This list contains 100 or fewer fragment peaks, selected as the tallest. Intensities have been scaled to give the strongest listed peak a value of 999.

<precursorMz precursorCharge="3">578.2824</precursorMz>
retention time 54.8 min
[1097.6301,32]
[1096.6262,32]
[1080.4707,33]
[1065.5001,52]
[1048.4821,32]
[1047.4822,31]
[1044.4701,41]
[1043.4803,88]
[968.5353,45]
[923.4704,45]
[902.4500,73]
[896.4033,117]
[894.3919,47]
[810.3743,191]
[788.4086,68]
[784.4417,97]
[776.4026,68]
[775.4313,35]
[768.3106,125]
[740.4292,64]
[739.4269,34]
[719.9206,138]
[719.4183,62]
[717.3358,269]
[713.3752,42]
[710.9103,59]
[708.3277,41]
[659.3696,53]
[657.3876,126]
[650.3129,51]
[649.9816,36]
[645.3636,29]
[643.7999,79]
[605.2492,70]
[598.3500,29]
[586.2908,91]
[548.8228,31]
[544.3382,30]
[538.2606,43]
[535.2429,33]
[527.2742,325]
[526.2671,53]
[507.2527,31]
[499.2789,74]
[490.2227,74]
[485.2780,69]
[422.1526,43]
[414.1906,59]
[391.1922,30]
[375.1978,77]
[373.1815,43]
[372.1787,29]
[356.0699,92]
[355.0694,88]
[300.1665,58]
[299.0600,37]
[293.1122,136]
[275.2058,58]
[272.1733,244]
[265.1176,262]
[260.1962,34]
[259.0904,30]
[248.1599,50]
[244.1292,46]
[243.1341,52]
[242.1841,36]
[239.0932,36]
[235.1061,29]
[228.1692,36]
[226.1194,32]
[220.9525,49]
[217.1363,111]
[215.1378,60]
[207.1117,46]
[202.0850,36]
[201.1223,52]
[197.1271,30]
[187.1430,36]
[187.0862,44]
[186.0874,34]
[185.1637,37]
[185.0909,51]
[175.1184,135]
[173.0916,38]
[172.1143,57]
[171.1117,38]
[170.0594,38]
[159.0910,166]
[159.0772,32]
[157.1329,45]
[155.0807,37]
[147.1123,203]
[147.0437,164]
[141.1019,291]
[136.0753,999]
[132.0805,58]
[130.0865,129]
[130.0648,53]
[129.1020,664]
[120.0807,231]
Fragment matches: 175.1184 [y1 +R]; 375.1978 [y3 +AE]; 490.2227 [y4 +D]; 605.2492 [y5 +D]; 768.3106 [y6 +Y]; 896.4033 [y7 +K]; 1043.4803 [y8 +F]; 586.2908 [y9++ +K]; 643.7999 [y10++ +D]; 717.3358 [y11++ +F]; 810.3743 [y12++ +W]; 300.1665 [b2 +IW]; 708.3277 [y11-H2O++]; 272.1733 [a2]; 538.2606 [int. FDKF]; 120.0807 [immonium F]; 136.0753 [immonium Y]; 159.0910 [immonium W]
Shortlist:
1. IWFDKFKYDDAER (prob. 0.99)
Modifications: none; Chemical formula: C82H113N19O23; Theoretical neutral mass: 1731.8257 Da; Precursor mass error: -0.2 ppm; Cleavages seen: 11 of 12; Protein: Elongation factor 1-delta (EEF1D, P29692); Protein positions: 11-23; Residues whose order the peaks leave open: A11-E12

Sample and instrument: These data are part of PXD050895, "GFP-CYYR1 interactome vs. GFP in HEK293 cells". Organism of origin: Homo sapiens. Experimental condition: strain: HEK293; material: cell lysate; extract: GFP-Trap affinity pull-down. Digestion enzyme: trypsin. The measurements used Q Exactive HF-X as the mass spectrometer and HCD for fragmentation.